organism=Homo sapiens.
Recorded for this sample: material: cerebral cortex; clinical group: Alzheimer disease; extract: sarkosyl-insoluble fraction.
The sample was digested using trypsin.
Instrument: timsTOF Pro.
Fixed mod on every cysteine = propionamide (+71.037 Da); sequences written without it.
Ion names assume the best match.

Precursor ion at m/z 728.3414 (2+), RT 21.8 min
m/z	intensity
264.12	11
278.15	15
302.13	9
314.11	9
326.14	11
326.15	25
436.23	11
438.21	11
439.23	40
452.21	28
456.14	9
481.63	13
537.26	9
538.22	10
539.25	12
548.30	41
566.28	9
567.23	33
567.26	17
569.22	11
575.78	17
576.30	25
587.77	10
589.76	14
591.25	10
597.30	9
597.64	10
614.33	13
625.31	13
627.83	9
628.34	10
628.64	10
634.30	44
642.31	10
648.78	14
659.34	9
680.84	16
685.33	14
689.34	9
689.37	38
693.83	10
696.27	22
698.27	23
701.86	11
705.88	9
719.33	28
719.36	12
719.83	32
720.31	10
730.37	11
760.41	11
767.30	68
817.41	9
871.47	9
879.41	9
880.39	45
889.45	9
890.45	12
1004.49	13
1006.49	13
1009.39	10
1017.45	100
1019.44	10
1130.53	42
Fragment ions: 278.15 [y2], 452.21 [y3], 567.23 [y4], 696.27 [y5], 767.30 [y6], 880.39 [y7], 1017.45 [y8], 1130.53 [y9], 634.30 [y10++], 326.15 [b3], 439.23 [b4], 576.30 [b5], 689.37 [b6], 760.41 [b7], 889.45 [b8], 1004.49 [b9], 589.76 [b10++], 436.23 [b8-H2O++], 548.30 [a5], 719.33 [precursor-H2O++], 719.83 [precursor-NH3++]
Proposed sequence: STHLHLAEDCMK (very high, 99%)
Modifications: only the fixed ones; Chemical formula: C60H98N18O20S2; Calculated mass: 1454.6646 Da; Precursor error: +2.5 ppm; Explained intensity: 59%; Cleavages seen: 9 of 11; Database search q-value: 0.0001; Source protein: Syntaxin-binding protein 1 (STXBP1, P61764); Position in protein: 345-356; Taxon: Homo sapiens; Measured neutral mass: 1454.668 Da; Residues the ladder does not order: S1-T2, M11-K12